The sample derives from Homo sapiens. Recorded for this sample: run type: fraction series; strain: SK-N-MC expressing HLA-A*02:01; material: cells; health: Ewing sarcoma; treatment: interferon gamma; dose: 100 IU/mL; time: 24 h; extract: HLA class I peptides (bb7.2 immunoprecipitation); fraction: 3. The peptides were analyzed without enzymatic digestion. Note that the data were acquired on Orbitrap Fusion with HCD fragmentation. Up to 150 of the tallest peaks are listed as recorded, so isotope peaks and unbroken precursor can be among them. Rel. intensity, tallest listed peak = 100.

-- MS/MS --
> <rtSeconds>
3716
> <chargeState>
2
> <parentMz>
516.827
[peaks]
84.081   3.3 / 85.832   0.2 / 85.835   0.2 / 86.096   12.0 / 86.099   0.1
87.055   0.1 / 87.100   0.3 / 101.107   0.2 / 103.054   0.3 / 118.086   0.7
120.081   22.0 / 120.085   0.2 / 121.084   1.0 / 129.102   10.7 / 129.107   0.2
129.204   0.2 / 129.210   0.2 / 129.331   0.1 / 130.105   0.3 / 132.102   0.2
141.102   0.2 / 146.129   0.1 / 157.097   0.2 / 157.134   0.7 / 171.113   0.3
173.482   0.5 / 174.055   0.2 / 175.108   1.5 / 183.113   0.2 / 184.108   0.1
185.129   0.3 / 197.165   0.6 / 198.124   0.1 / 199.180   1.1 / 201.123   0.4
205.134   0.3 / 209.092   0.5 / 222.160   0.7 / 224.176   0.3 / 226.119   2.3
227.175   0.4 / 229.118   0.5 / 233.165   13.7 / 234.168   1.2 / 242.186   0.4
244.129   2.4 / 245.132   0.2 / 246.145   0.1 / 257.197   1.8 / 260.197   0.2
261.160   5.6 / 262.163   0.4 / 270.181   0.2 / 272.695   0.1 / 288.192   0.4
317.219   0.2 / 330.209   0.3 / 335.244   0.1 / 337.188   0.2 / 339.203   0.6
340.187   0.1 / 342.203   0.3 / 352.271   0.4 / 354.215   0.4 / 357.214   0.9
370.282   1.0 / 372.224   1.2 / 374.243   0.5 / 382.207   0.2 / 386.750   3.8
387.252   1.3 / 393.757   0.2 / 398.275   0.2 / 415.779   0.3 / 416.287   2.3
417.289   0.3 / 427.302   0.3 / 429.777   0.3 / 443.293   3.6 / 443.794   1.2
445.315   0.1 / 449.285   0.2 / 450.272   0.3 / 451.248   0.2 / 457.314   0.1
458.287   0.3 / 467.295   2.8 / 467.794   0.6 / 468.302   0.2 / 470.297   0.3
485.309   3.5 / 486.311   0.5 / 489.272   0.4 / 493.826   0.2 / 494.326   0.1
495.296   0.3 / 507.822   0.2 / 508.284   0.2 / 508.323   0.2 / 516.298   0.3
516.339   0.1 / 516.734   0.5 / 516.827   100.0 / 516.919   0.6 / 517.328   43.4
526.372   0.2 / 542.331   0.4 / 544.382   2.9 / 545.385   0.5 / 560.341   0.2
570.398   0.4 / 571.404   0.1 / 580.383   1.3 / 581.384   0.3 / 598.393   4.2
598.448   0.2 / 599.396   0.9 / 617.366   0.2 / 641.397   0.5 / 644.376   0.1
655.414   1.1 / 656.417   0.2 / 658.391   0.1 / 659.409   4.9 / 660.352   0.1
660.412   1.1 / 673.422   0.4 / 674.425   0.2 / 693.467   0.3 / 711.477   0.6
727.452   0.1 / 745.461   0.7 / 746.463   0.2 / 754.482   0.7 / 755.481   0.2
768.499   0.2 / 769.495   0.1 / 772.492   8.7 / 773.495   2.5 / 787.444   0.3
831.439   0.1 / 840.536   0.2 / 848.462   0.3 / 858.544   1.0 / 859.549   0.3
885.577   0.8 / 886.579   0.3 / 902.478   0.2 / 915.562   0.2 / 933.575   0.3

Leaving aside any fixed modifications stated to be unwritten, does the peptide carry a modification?
Modifications to report: none.

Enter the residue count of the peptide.
Length: 9 residues.

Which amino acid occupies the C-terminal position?
Valine, i.e. V.

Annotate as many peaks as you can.
precursor++ at 516.827, precursor++ M+1 at 517.328, immonium F at 120.081, a2+ at 233.165, immonium L/I at 86.096, y7+ at 772.492, b2+ at 261.160, y6+ at 659.409, y7++ at 386.750, y8++ at 443.293, internal LDKK at 485.309, immonium K-NH3 at 84.081, y5+ at 544.382, y7+ M+1 at 773.495, internal DK at 244.129, y4+ at 416.287, internal KK at 257.197, y2+ at 175.108, y7++ M+1 at 387.252, a2+ M+1 at 234.168, y8++ M+1 at 443.794, internal DKK at 372.224, internal LL-CO at 199.180, y6+ M+1 at 660.412, immonium F M+1 at 121.084, b7+ at 858.544, internal KKI at 370.282, internal LDK at 357.214, y8+ at 885.577, y7-H2O+ at 754.482, b6+ at 745.461, y1+ at 118.086, internal LDKK M+1 at 486.311, y5+ M+1 at 545.385, b3+ at 374.243, y6-H2O+ at 641.397, internal LD at 229.118, b4+ at 489.272, y3+ at 288.192, internal LL at 227.175, b2+ M+1 at 262.163, internal LD-CO at 201.123, internal KI at 242.186, y8+ M+1 at 886.579, immonium L/I M+1 at 87.100, y4+ M+1 at 417.289, b7++ at 429.777, internal LLD at 342.203, internal IG at 171.113, b8++ at 458.287, internal LLDK at 470.297, internal KKIG at 427.302, y6++ at 330.209, b7+ M+1 at 859.549, precursor-H2O++ M+1 at 508.323, y2-H2O+ at 157.097, b6+ M+1 at 746.463, b5+ at 617.366, y7-H2O+ M+1 at 755.481, precursor-H2O++ at 507.822, immonium K at 101.107, b7-H2O+ at 840.536, y4-H2O+ at 398.275, y3-H2O+ at 270.181, internal DK M+1 at 245.132, b8-H2O++ at 449.285, b8+ at 915.562, y5++ at 272.695, b6-H2O+ at 727.452

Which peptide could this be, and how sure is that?
FLLDKKIGV (prob. 99%)